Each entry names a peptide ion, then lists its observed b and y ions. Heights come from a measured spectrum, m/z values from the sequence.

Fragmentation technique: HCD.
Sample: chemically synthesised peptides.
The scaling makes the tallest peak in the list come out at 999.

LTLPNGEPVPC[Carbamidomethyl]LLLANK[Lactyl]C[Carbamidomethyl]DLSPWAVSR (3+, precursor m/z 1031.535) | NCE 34
(175.12,999) y1
(215.14,111) b2
(262.15,267) y2
(432.26,61) y4
(618.34,102) y5
(715.39,420) y6
(802.42,211) y7
(915.50,114) y8
(921.50,98) b9
(1030.53,146) y9
(1189.61,148) b21 2+

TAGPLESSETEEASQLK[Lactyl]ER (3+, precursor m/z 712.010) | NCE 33
(173.09,213) b2
(175.12,485) y1
(304.16,311) y2
(440.25,205) b5
(504.28,814) y3
(569.29,114) b6
(617.36,903) y4
(745.42,516) y5
(832.45,999) y6
(872.40,111) b9
(903.49,664) y7
(973.45,108) b10
(981.47,164) y17 2+
(1032.53,261) y8
(1102.49,161) b11
(1161.57,137) y9
(1231.53,141) b12

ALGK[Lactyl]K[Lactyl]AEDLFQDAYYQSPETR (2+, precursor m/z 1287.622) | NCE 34
(175.12,447) y1
(185.13,252) b2
(276.17,441) y2
(442.27,286) b4
(502.26,999) y4
(589.29,959) y5
(642.38,290) b5
(713.42,144) b6
(717.35,484) y6
(842.46,102) b7
(880.42,799) y7
(957.49,171) b8
(1043.48,463) y8
(1114.52,912) y9
(1229.54,563) y10
(1357.60,592) y11
(1504.67,664) y12
(1617.75,366) y13
(1732.78,367) y14
(1861.82,180) y15
(1932.86,337) y16

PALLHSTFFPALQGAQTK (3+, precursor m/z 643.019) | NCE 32
(147.11,149) y1
(169.10,759) b2
(248.16,289) y2
(266.67,66) b5 2+
(282.18,200) b3
(310.18,90) b6 2+
(360.71,145) b7 2+
(373.21,58) y7 2+
(376.22,62) y3
(395.27,60) b4
(434.24,320) b8 2+
(447.26,186) y4
(457.26,736) y9 2+
(504.28,999) y5
(507.77,391) b9 2+
(530.79,69) y10 2+
(532.32,288) b5
(556.30,277) b10 2+
(591.82,198) b11 2+
(619.36,64) b6
(632.34,605) y6
(712.39,20) b13 2+
(720.40,160) b7
(745.42,696) y7
(766.90,18) y14 2+
(776.42,50) b15 2+
(816.46,503) y8
(840.45,91) b16 2+
(867.47,530) b8
(913.51,991) y9
(1014.54,558) b9
(1060.58,39) y10
(1182.63,218) b11
(1207.65,21) y11
(1295.71,56) b12

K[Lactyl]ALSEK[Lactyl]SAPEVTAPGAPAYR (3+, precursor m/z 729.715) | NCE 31
(175.12,650) y1
(253.64,17) y4 2+
(272.16,125) b2
(338.18,5) y2
(366.20,139) y7 2+
(385.24,189) b3
(401.22,131) b6 2+
(401.71,22) y8 2+
(506.27,201) y4
(577.31,26) y5
(601.32,42) b5
(614.82,73) y12 2+
(634.33,64) y6
(731.38,999) y7
(801.44,118) b6
(802.42,173) y8
(903.47,186) y9
(959.50,109) b8
(1002.54,8) y10
(1131.58,4) y11
(1228.63,60) y12
(1284.67,8) b11
(1385.72,7) b12

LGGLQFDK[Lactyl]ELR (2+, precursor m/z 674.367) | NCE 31
(171.11,324) b2
(175.12,999) y1
(228.13,643) b3
(288.20,189) y2
(341.22,86) b4
(417.25,162) y3
(466.25,17) b8 2+
(504.26,62) y7 2+
(616.35,36) b6
(617.36,281) y4
(731.37,76) b7
(732.39,251) y5
(879.46,995) y6
(931.49,6) b8
(1007.52,776) y7
(1060.53,7) b9
(1120.60,68) y8
(1173.61,4) b10
(1177.62,106) y9
(1234.64,122) y10

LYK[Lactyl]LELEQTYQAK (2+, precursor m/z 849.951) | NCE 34
(147.11,107) y1
(218.15,166) y2
(277.15,167) b2
(346.21,166) y3
(477.27,999) b3
(509.27,266) y4
(590.35,49) b4
(610.32,280) y5
(719.40,62) b5
(738.38,213) y6
(832.48,17) b6
(867.42,378) y7
(961.52,13) b7
(980.50,466) y8
(1109.55,733) y9
(1222.63,757) y10
(1422.75,230) y11

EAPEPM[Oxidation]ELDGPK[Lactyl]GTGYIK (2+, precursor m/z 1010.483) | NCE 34
(147.11,211) y1
(201.09,79) b2
(260.20,171) y2
(298.14,75) b3
(423.26,69) y3
(480.28,217) y4
(581.33,141) y5
(638.35,408) y6
(797.40,442) y14 2+
(838.47,33) y7
(910.44,71) y16 2+
(935.52,294) y8
(992.54,999) y9
(1107.57,586) y10
(1220.65,267) y11
(1349.69,267) y12
(1496.73,47) y13
(1593.78,119) y14

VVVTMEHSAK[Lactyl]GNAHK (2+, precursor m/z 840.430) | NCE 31
(147.11,216) y1
(199.14,999) b2
(284.17,302) y2
(298.21,139) b3
(355.21,174) y3
(399.26,209) b4
(442.22,31) b8 2+
(469.25,51) y4
(511.26,162) y9 2+
(526.27,269) y5
(530.30,40) b5
(575.78,85) y10 2+
(641.30,142) y11 2+
(691.83,378) y12 2+
(726.39,116) y6
(741.36,225) y13 2+
(767.38,164) b14 2+
(790.90,138) y14 2+
(796.40,330) b7
(797.43,422) y7
(883.43,104) b8
(884.46,533) y8
(954.47,36) b9
(1021.52,570) y9
(1150.56,295) y10
(1154.59,102) b10
(1281.60,230) y11
(1325.65,16) b12
(1382.65,276) y12
(1396.69,211) b13
(1481.72,122) y13
(1533.75,23) b14

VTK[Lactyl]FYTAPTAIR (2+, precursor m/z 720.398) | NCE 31
(175.12,613) y1
(201.12,313) b2
(288.20,125) y2
(359.24,20) y3
(365.22,26) y7 2+
(401.24,150) b3
(442.23,7) b7 2+
(460.29,13) y4
(520.28,62) y9 2+
(548.31,57) b4
(557.34,298) y5
(620.34,12) y10 2+
(628.38,258) y6
(670.86,46) y11 2+
(711.37,20) b5
(729.43,531) y7
(883.46,47) b7
(892.49,683) y8
(980.51,12) b8
(1039.56,999) y9
(1081.56,87) b9
(1239.67,118) y10

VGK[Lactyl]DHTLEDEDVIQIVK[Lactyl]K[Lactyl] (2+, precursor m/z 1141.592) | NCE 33
(110.07,78) imm H
(219.13,145) y1
(419.25,999) y2
(518.32,148) y3
(534.25,86) b9 2+
(609.30,72) b5
(656.29,682) b11 2+
(705.82,255) b12 2+
(710.35,111) b6
(823.43,164) b7
(952.47,162) b8
(1067.50,107) b9
(1196.54,128) b10
(1311.57,501) b11
(1410.64,456) b12
(1523.72,148) b13
(1651.78,121) b14

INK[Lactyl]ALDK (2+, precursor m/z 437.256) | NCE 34
(147.11,893) y1
(228.13,450) b2
(262.14,410) y2
(323.69,16) y5 2+
(375.22,339) y3
(428.25,999) b3
(446.26,476) y4
(499.29,104) b4
(612.37,14) b5
(646.38,457) y5
(760.42,908) y6

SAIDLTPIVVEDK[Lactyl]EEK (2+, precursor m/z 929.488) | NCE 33
(147.11,31) y1
(159.08,96) b2
(272.16,58) b3
(276.16,58) y2
(387.19,223) b4
(405.20,14) y3
(500.27,47) b5
(524.26,26) y8 2+
(601.32,62) b6
(605.31,124) y4
(629.33,29) y10 2+
(679.86,6) y11 2+
(698.37,7) b7
(720.34,100) y5
(727.39,6) b13 2+
(736.40,6) y12 2+
(849.38,126) y6
(948.45,190) y7
(1047.52,170) y8
(1160.60,55) y9
(1257.66,999) y10
(1358.70,218) y11
(1453.78,5) b13
(1471.79,37) y12
(1586.82,57) y13

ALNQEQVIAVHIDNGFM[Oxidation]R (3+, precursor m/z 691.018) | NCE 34
(175.12,999) y1
(185.13,837) b2
(299.17,212) b3
(503.23,469) y8 2+
(552.77,112) y9 2+
(556.27,177) b5
(588.28,303) y10 2+
(640.29,380) y5
(644.83,485) y11 2+
(694.36,259) y12 2+
(755.31,646) y6
(758.39,314) y13 2+
(822.91,269) y14 2+
(868.40,389) y7
(943.96,138) y16 2+
(1005.46,934) y8
(1104.53,281) y9
(1175.56,337) y10
(1288.65,333) y11